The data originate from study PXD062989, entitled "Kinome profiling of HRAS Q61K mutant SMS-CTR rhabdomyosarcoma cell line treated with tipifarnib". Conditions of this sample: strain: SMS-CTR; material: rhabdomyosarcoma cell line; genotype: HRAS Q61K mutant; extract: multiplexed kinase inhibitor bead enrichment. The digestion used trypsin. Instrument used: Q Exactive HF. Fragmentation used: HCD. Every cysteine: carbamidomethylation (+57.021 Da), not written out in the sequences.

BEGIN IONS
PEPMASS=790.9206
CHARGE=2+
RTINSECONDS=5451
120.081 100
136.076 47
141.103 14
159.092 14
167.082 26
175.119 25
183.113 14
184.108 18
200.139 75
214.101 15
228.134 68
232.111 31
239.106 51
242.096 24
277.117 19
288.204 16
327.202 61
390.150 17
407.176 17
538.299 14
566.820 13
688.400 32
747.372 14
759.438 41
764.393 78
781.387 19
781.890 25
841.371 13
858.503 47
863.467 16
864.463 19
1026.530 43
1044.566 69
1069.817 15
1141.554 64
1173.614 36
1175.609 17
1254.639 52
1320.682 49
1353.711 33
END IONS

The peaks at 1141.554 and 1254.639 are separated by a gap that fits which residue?
Gap: 113.085 | Match: leucine or isoleucine (L/I) | Residue mass: 113.084

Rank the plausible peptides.
NLVLDYVPETVYR
Probability correct: 0.99

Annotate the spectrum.
* 175.119 = y(1) +R
* 538.299 = y(4) +TVY
* 764.393 = y(6) +PE
* 863.467 = y(7) +V
* 1026.530 = y(8) +Y
* 1141.554 = y(9) +D
* 1254.639 = y(10) +L
* 1353.711 = y(11) +V
* 228.134 = b(2) +NL
* 327.202 = b(3) +V
* 747.372 = y(6)-NH3
* 200.139 = a(2)
* 136.076 = imm Y

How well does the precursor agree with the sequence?
Referenced to the computed m/z of 790.9196, the error is +1.3 ppm.